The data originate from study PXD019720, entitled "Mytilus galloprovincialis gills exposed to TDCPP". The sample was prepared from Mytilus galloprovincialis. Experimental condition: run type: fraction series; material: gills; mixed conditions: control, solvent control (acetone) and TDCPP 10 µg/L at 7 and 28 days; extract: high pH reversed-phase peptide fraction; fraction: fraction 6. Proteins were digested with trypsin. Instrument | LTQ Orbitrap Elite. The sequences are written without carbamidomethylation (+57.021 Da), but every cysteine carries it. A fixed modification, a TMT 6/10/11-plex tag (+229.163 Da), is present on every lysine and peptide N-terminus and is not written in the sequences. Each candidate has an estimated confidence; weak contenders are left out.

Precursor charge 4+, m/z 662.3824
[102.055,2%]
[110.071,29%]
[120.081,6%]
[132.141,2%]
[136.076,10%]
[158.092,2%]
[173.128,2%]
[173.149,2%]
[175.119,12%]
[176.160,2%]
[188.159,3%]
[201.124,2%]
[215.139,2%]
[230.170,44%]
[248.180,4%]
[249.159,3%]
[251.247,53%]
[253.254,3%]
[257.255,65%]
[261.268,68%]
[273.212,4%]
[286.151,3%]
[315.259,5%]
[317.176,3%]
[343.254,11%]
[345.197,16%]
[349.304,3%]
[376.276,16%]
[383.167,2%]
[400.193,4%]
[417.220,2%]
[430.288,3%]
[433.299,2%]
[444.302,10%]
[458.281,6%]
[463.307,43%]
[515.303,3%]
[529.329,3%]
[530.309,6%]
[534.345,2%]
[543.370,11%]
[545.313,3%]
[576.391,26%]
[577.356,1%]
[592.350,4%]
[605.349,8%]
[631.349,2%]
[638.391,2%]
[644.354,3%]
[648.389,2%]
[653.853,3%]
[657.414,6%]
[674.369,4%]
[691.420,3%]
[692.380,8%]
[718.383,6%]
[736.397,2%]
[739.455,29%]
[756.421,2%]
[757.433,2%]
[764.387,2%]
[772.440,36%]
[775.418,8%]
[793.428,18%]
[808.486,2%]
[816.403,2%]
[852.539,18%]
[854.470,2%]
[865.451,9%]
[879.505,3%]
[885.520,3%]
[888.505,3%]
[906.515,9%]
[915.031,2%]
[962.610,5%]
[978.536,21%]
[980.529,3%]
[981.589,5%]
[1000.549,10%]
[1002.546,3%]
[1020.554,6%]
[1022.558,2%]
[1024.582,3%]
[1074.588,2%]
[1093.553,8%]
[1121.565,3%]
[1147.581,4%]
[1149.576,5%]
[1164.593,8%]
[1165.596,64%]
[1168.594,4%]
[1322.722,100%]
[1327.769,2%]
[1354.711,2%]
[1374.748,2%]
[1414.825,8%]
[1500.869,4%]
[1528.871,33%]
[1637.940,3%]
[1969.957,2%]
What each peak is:
ion	m/z
y1	376.276
y2	463.307
y3	576.391
y4	739.455
y5	852.539
y6	981.589
b1	343.254
b2	444.302
b3	543.370
b4	657.414
b5	772.440
b6	885.520
b7	1000.549
b9	1414.825
b10	1528.871
b10-NH3(2+)	756.421
a1	315.259
a10	1500.869
int GKN	529.329
int DGKN	644.354
immonium E	102.055
immonium H	110.071
immonium Y	136.076
intact tag	230.170
Peptide: LTVNDLDGKNHELYISK (99%)
PTMs: only the fixed ones
Chemical formula: C110[13C]12H199N26[15N]3O35
Monoisotopic mass: 2645.4997 Da
Precursor error: +0.3 ppm
Matched intensity: 36%
Bond coverage: 15 of 16
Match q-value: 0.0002